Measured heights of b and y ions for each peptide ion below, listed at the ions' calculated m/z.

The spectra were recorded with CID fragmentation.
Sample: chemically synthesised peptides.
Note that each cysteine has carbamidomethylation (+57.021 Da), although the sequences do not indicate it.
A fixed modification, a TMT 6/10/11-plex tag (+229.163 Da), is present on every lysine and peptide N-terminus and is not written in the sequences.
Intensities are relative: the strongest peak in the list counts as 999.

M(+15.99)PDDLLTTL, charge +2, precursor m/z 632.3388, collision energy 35
<pre>
233.1496; 391 y_2
334.1973; 304 y_3
377.2056; 87 b_1
447.2813; 130 y_4
589.2853; 521 b_3
704.3123; 87 b_4
817.3963; 304 b_5
887.4720; 87 y_8
930.4804; 999 b_6
1031.5281; 825 b_7
</pre>

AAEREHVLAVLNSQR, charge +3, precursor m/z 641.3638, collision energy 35
<pre>
301.2073; 76 b_1
303.1775; 45 y_2
329.1977; 197 b_4²⁺
372.2444; 76 b_2
390.2096; 61 y_3
393.7190; 151 b_5²⁺
394.2247; 30 y_7²⁺
462.2485; 272 b_6²⁺
500.3009; 45 y_9²⁺
501.2870; 212 b_3
504.2525; 227 y_4
511.7827; 530 b_7²⁺
568.3247; 545 b_8²⁺
603.8433; 999 b_9²⁺
617.3365; 303 y_5
633.3517; 76 y_11²⁺
653.3774; 802 b_10²⁺
657.3881; 30 b_4
709.9195; 484 b_11²⁺
711.4022; 318 y_12²⁺
716.4050; 318 y_6
766.9410; 741 b_12²⁺
775.9235; 61 y_13²⁺
786.4307; 30 b_5
787.4421; 560 y_7
810.4570; 166 b_13²⁺
811.4421; 212 y_14²⁺
874.4863; 394 b_14²⁺
900.5261; 666 y_8
923.4896; 61 b_6
999.5945; 197 y_9
1022.5580; 30 b_7
1136.6534; 136 y_10
1265.6960; 61 y_11
</pre>

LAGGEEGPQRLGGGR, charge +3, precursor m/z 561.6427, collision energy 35
<pre>
230.1373; 50 y_5²⁺
343.2543; 40 b_1
346.1833; 50 y_4
414.2914; 40 b_2
420.7436; 20 y_8²⁺
449.2543; 999 y_9²⁺
459.2674; 70 y_5
471.3128; 30 b_3
513.7756; 350 y_10²⁺
528.3343; 50 b_4
606.8076; 10 y_12²⁺
612.8303; 50 b_10²⁺
635.3184; 50 y_13²⁺
657.3769; 260 b_5
669.3724; 30 b_11²⁺
670.8369; 180 y_14²⁺
697.8831; 10 b_12²⁺
726.3939; 40 b_13²⁺
754.9046; 110 b_14²⁺
786.4195; 310 b_6
843.4410; 60 b_7
</pre>

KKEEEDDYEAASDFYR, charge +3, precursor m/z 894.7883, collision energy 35
<pre>
472.8466; 30 b_2²⁺
485.2507; 280 y_3
537.3679; 120 b_3²⁺
587.4281; 90 b_1
600.2776; 20 y_4
601.8892; 100 b_4²⁺
618.7620; 20 y_10²⁺
666.4105; 120 b_5²⁺
676.2755; 20 y_11²⁺
687.3097; 40 y_5
723.9240; 480 b_6²⁺
740.7968; 10 y_12²⁺
758.3468; 50 y_6
781.4375; 999 b_7²⁺
829.3839; 150 y_7
862.9691; 330 b_8²⁺
869.8394; 20 y_14²⁺
927.4904; 270 b_9²⁺
958.4265; 50 y_8
963.0090; 160 b_10²⁺
998.5275; 100 b_11²⁺
1042.0436; 20 b_12²⁺
1048.4684; 40 y_15²⁺
1073.7286; 10 b_3
1099.5570; 779 b_13²⁺
1121.4899; 390 y_9
1173.0912; 50 b_14²⁺
1202.7712; 20 b_4
1236.5167; 240 y_10
1254.6229; 190 b_15²⁺
1351.5437; 40 y_11
1480.5863; 30 y_12
1609.6289; 20 y_13
</pre>

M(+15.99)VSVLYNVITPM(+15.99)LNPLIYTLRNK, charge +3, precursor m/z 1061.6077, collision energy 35
<pre>
376.2757; 118 y_1
377.2056; 118 b_1
476.2740; 59 b_2
490.3187; 118 y_2
512.3110; 118 y_6²⁺
563.3060; 118 b_3
646.4198; 59 y_3
662.3745; 235 b_4
673.9215; 353 y_9²⁺
730.9430; 118 y_10²⁺
759.5038; 59 y_4
775.4586; 411 b_5
787.4850; 118 y_11²⁺
860.5515; 176 y_5
909.5291; 881 y_13²⁺
938.5219; 411 b_6
960.0529; 705 y_14²⁺
1016.5950; 999 y_15²⁺
1023.6149; 588 y_6
1123.1506; 235 y_17²⁺
1136.6989; 118 y_7
1151.6332; 411 b_8
1204.6823; 529 y_18²⁺
1249.7830; 59 y_8
1261.2244; 294 y_19²⁺
1264.7173; 470 b_9
1310.7585; 118 y_20²⁺
1346.8357; 588 y_9
1354.2745; 411 y_21²⁺
1365.7649; 588 b_10
1404.2737; 411 b_22²⁺
1460.8787; 235 y_10
1573.9628; 59 y_11
1818.0509; 353 y_13
1919.0985; 118 y_14
</pre>

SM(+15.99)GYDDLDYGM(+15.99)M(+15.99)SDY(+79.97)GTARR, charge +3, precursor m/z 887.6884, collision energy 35
<pre>
280.6668; 10 y_5²⁺
317.2022; 10 b_1
402.2572; 629 y_3
459.6951; 40 y_7²⁺
503.3049; 60 y_4
521.2591; 10 b_3
560.3263; 20 y_5
576.7288; 30 y_9²⁺
650.2465; 50 y_10²⁺
678.7573; 60 y_11²⁺
684.3224; 30 b_4
760.2889; 999 y_12²⁺
799.3494; 190 b_5
803.3560; 330 y_6
817.8024; 110 y_13²⁺
874.3444; 210 y_14²⁺
914.3763; 320 b_6
918.3829; 60 y_7
931.8579; 100 y_15²⁺
989.3713; 40 y_16²⁺
1005.4150; 40 y_8
1027.4603; 110 b_7
1099.4137; 10 y_18²⁺
1142.4873; 699 b_8
1152.4503; 20 y_9
1172.9314; 10 y_19²⁺
1243.9731; 110 b_19²⁺
1299.4857; 20 y_10
1305.5507; 150 b_9
1356.5072; 10 y_11
1362.5721; 50 b_10
1509.6075; 30 b_11
1858.7019; 90 b_14
</pre>

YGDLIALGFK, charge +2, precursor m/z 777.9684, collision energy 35
<pre>
376.2757; 150 y_1
393.2336; 70 b_1
450.2550; 50 b_2
523.3442; 100 y_2
565.2819; 999 b_3
580.3656; 420 y_3
581.8553; 90 y_9²⁺
678.3660; 300 b_4
693.4497; 270 y_4
764.4868; 410 y_5
791.4501; 260 b_5
862.4872; 320 b_6
877.5709; 180 y_6
975.5712; 210 b_7
990.6549; 669 y_7
1032.5928; 80 b_8
1105.6819; 40 y_8
1162.7034; 120 y_9
1179.6611; 60 b_9
</pre>

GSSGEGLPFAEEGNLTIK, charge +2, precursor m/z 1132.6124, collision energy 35
<pre>
374.2237; 20 b_2
376.2757; 180 y_1
461.2557; 40 b_3
489.3598; 110 y_2
518.2772; 60 b_4
590.4075; 170 y_3
647.3198; 310 b_5
703.4915; 110 y_4
704.3412; 589 b_6
817.5345; 939 y_5
873.9774; 10 y_14²⁺
874.5559; 290 y_6
914.4781; 40 b_8
1003.5985; 220 y_7
1061.5465; 200 b_9
1132.5836; 20 b_10
1203.6782; 160 y_9
1261.6262; 180 b_11
1350.7467; 40 y_10
1390.6688; 180 b_12
1447.6903; 999 b_13
1560.8834; 40 y_12
1561.7332; 110 b_14
1617.9049; 160 y_13
1674.8173; 70 b_15
1746.9475; 10 y_14
1775.8649; 60 b_16
1803.9690; 30 y_15
1888.9490; 70 b_17
1891.0010; 30 y_16
</pre>

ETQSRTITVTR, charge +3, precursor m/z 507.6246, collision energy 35
<pre>
175.1190; 225 y_1
276.1666; 56 y_2
359.2128; 169 b_1
375.2350; 98 y_3
416.2297; 422 b_5²⁺
423.7614; 42 y_7²⁺
460.2605; 98 b_2
466.7536; 197 b_6²⁺
476.2827; 506 y_4
523.2956; 84 b_7²⁺
531.3067; 28 y_9²⁺
573.8195; 352 b_8²⁺
581.8306; 366 y_10²⁺
588.3190; 225 b_3
589.3668; 324 y_5
623.3536; 436 b_9²⁺
673.8775; 999 b_10²⁺
675.3511; 295 b_4
690.4145; 436 y_6
1146.6316; 28 b_8
</pre>

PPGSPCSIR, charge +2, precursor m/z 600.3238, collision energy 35
<pre>
175.1190; 70 y_1
288.2030; 60 y_2
316.6629; 10 y_5²⁺
327.2230; 40 b_1
360.1789; 10 y_6²⁺
375.2350; 60 y_3
388.6896; 20 y_7²⁺
424.2757; 10 b_2
437.2160; 30 y_8²⁺
481.2972; 100 b_3
535.2657; 80 y_4
568.3292; 999 b_4
632.3185; 190 y_5
665.3820; 30 b_5
719.3505; 50 y_6
776.3719; 140 y_7
825.4127; 190 b_6
873.4247; 949 y_8
912.4446; 310 b_7
1025.5287; 330 b_8
</pre>

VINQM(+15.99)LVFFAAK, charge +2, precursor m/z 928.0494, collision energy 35
<pre>
329.2386; 340 b_1
376.2757; 400 y_1
442.3227; 340 b_2
447.3128; 420 y_2
518.3500; 430 y_3
556.3656; 230 b_3
650.3702; 20 y_9²⁺
665.4184; 559 y_4
684.4242; 330 b_4
812.4868; 999 y_5
831.4596; 180 b_5
911.5552; 360 y_6
944.5436; 140 b_6
1024.6393; 280 y_7
1043.6121; 410 b_7
1171.6747; 90 y_8
1190.6805; 230 b_8
1299.7333; 80 y_9
1337.7489; 160 b_9
1408.7860; 110 b_10
1413.7761; 200 y_10
1479.8231; 120 b_11
1526.8602; 170 y_11
</pre>

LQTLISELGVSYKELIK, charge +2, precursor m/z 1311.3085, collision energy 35
<pre>
376.2757; 190 y_1
471.3128; 180 b_2
489.3598; 70 y_2
572.3605; 160 b_3
602.4438; 80 y_3
685.4446; 370 b_4
731.4865; 90 y_4
747.9684; 20 y_9²⁺
798.5287; 450 b_5
885.5607; 210 b_6
912.5478; 80 y_12²⁺
946.0688; 90 b_13²⁺
969.0898; 70 y_13²⁺
1010.5901; 150 b_14²⁺
1014.6033; 340 b_7
1025.6318; 70 y_14²⁺
1067.1322; 140 b_15²⁺
1076.1556; 110 y_15²⁺
1088.7444; 280 y_5
1123.6742; 490 b_16²⁺
1127.6874; 450 b_8
1140.1849; 290 y_16²⁺
1184.7089; 390 b_9
1251.8077; 230 y_6
1283.7772; 430 b_10
1338.8397; 709 y_7
1370.8092; 200 b_11
1437.9081; 80 y_8
1494.9296; 999 y_9
1533.8726; 20 b_12
1608.0137; 330 y_10
1737.0563; 150 y_11
1824.0883; 849 y_12
1891.1305; 140 b_13
1937.1724; 200 y_13
</pre>